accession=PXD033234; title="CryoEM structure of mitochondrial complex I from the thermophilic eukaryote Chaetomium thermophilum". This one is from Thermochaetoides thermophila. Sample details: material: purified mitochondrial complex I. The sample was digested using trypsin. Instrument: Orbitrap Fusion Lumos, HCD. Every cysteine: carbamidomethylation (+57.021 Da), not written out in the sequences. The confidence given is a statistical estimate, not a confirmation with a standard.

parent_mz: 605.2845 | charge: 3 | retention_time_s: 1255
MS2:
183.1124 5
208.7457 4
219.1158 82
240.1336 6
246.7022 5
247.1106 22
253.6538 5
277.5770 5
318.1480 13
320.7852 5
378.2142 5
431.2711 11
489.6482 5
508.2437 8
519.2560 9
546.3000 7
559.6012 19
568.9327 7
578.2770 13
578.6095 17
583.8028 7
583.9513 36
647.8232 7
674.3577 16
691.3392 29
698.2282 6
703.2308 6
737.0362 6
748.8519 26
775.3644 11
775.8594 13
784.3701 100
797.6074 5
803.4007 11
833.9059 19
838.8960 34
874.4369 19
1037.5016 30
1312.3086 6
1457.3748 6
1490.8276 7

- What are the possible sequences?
  * M[Oxidation]VADSEKYAEQDKQR (0.99)

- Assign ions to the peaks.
  - 183.11: b2-CH4SO
- 219.12: a2
- 247.11: b2
- 318.15: b3
- 431.27: y3
- 508.24: int SEKY
- 519.26: y8 2+
- 546.30: y4
- 583.95: p-CH4SO 3+
- 647.82: y10 2+
- 674.36: y5
- 691.34: y11 2+
- 748.85: y12 2+
- 775.36: y13-H2O 2+
- 775.86: y13-NH3 2+
- 784.37: y13 2+
- 803.40: y6
- 833.91: y14 2+
- 874.44: y7
- 1037.50: y8

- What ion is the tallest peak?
  m/z 784.3701 is assigned as y13 2+, that is, the last 13 residues (ADSEKYAEQDKQR), charge 2+.

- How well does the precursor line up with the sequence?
  Calculated m/z 605.2844 implies an error of +0.2 ppm.

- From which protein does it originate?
  Iron-sulfur cluster biogenesis chaperone, mitochondrial (CTHT_0033740, G0S5V3, Chaetomium thermophilum), residues 549 to 563.